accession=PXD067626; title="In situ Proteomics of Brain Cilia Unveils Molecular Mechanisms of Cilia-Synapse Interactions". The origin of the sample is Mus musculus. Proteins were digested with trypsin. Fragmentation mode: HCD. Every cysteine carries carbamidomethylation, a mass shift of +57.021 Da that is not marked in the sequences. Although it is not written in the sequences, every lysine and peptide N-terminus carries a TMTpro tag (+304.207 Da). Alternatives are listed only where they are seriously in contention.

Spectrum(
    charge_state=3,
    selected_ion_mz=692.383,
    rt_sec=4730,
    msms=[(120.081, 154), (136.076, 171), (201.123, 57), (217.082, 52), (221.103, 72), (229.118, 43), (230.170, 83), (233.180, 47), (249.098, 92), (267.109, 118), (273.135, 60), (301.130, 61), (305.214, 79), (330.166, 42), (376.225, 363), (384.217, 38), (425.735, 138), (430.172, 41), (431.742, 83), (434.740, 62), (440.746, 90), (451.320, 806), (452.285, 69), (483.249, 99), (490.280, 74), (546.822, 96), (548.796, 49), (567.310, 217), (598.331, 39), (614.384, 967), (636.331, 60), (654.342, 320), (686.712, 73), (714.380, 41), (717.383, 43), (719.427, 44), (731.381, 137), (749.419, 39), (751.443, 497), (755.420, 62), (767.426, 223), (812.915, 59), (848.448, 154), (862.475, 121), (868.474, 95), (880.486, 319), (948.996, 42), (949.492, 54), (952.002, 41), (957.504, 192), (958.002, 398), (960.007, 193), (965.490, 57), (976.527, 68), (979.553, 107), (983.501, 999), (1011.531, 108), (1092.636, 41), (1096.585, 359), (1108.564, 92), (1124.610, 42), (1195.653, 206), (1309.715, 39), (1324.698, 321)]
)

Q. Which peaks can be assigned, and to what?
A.
451.320 → y1
614.384 → y2
751.443 → y3
376.225 → y3 2+
880.486 → y4
440.746 → y4 2+
979.553 → y5
490.280 → y5 2+
1092.636 → y6
546.822 → y6 2+
452.285 → b1
567.310 → b2
654.342 → b3
767.426 → b4
868.474 → b5
983.501 → b6
1096.585 → b7
1195.653 → b8
1324.698 → b9
731.381 → b10 2+
812.915 → b11 2+
862.475 → y4-H2O
431.742 → y4-H2O 2+
636.331 → b3-H2O
749.419 → b4-H2O
965.490 → b6-H2O
686.712 → prec-NH3 3+
201.123 → int(SL)
217.082 → int(TD)
229.118 → int(DL)
249.098 → int(EH-H2O)
267.109 → int(EH)
273.135 → int(HY-CO)
301.130 → int(HY)
330.166 → int(LTD)
430.172 → int(EHY)
120.081 → immonium F
136.076 → immonium Y
305.214 → tag ion

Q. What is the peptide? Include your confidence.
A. FDSLTDLVEHYK - almost certain, 99%

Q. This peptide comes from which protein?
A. Tyrosine-protein phosphatase non-receptor type 11 (Ptpn11, P35235), residues 187 to 198.